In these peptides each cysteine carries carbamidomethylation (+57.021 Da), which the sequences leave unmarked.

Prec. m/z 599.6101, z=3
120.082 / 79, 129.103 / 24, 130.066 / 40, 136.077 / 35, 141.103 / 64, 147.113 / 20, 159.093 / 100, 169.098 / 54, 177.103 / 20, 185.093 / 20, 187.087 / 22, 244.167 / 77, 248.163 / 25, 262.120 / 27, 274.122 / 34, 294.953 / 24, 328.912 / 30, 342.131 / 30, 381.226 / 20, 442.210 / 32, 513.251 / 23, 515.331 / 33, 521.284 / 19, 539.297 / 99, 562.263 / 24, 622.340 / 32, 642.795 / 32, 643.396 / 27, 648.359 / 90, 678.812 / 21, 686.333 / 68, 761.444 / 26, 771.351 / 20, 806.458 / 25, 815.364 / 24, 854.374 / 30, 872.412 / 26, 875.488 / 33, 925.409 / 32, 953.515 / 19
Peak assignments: 147.113 y1 | 244.167 y2 | 381.226 y3 | 539.297 y5 | 686.333 y6 | 872.412 y7 | 642.795 y11++ | 771.351 y13++ | 169.098 b2 | 442.210 b4 | 513.251 b5 | 854.374 b8 | 925.409 b9 | 129.103 y1-H2O | 521.284 y5-H2O | 141.103 a2 | 185.093 internal-PS | 274.122 internal-SW | 342.131 internal-PED | 159.093 immonium W
Top hit: APSWAPEDAWM[Oxidation]GTHPK - 0.99
Molecular formula: C81H113N21O24S
Bond coverage: 11 of 15
Organism: Homo sapiens
Precursor neutral mass: 1795.808 Da

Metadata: The sample analysed here came from Homo sapiens. Ion dissociation was performed by HCD.